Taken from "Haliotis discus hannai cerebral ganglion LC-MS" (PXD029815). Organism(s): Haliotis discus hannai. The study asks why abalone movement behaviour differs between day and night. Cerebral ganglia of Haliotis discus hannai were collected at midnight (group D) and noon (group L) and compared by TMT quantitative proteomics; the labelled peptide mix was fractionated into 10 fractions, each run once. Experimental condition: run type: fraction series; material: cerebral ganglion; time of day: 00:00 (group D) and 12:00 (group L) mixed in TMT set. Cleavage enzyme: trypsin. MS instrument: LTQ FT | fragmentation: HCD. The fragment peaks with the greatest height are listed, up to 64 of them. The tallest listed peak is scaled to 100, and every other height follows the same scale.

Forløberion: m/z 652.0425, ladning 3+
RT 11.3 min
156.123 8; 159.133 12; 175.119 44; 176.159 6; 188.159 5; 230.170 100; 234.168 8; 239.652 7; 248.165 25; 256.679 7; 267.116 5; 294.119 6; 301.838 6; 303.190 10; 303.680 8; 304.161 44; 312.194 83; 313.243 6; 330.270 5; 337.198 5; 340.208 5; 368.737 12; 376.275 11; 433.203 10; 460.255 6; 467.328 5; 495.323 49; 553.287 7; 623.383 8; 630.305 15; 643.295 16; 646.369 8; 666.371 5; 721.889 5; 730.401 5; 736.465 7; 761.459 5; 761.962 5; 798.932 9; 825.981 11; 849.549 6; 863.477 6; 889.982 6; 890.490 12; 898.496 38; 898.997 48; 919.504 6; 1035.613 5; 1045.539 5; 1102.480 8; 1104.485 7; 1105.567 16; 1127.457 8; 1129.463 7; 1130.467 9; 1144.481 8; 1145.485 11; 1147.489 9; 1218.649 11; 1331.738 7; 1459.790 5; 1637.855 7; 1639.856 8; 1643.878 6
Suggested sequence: K[TMT6plex]HQLLGEK[TMT6plex]EEER 0.65; alternatively [TMT6plex]-KHQLLGEK[TMT6plex]EEER 0.35
The site of the modification is ambiguous.
Ion assignments (best match): whole tag (230.170), b3^2 (312.194), b2 (495.323), y1 (175.119), y2 (304.161), b2^2 (248.165), y7 (1105.567), b4^2 (368.737), y8 (1218.649), b10^2 (825.981), y3 (433.203), b3-18^2 (303.190), y11^2 (798.932), b3-17^2 (303.680), prec-17^3 (646.369), b3 (623.383), b4 (736.465), y7^2 (553.287), b2-17^2 (239.652), y9 (1331.738), y5 (919.504), b5 (849.549), y5^2 (460.255), a1 (330.270), b7 (1035.613), y10 (1459.790), a2 (467.328), y9^2 (666.371), b9^2 iso1 (761.962), y10-17^2 (721.889), b9^2 (761.459), y10^2 (730.401)